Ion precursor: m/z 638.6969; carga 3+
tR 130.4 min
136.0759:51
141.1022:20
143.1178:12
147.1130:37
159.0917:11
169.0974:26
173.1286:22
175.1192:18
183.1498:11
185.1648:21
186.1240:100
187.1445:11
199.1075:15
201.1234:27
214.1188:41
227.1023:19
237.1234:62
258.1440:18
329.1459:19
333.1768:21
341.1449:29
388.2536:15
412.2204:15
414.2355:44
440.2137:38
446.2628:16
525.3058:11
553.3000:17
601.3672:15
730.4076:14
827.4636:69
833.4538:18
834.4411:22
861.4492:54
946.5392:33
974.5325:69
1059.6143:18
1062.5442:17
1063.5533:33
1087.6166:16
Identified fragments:
ion	m/z
y1	147.1130
y3	388.2536
y5	601.3672
y6	730.4076
y7	827.4636
y7++	414.2355
b7	861.4492
b8	974.5325
b9	1087.6166
y2-NH3	258.1440
a2	185.1648
a7	833.4538
a8	946.5392
a9	1059.6143
int. PEN	341.1449
int. PENV	440.2137
int. PENVL	553.3000
Proposed peptide: VIERESFLLPENVLQK (90%)
Modifications: none; Monoisotopic mass: 1913.0622 Da; Precursor mass error: +3.5 ppm; Intensity explained: 47%; Backbone bonds with an ion: 7 of 15; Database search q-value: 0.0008; Order taken from the database: V1-F7, N12-V13, L14-Q15
Another precursor seems to contribute: NVDITTWLGEK, 2+, precursor 638.33. Ions: b2 214.1188, b3 329.1459, y3 333.1768, y4 446.2628, y7 834.4411, y9 1062.5442

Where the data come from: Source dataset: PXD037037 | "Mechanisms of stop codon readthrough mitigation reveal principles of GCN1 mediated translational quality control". The study covers Caenorhabditis elegans and Homo sapiens. Proteolysis: trypsin. MS/MS on Q Exactive HF, fragmentation by HCD.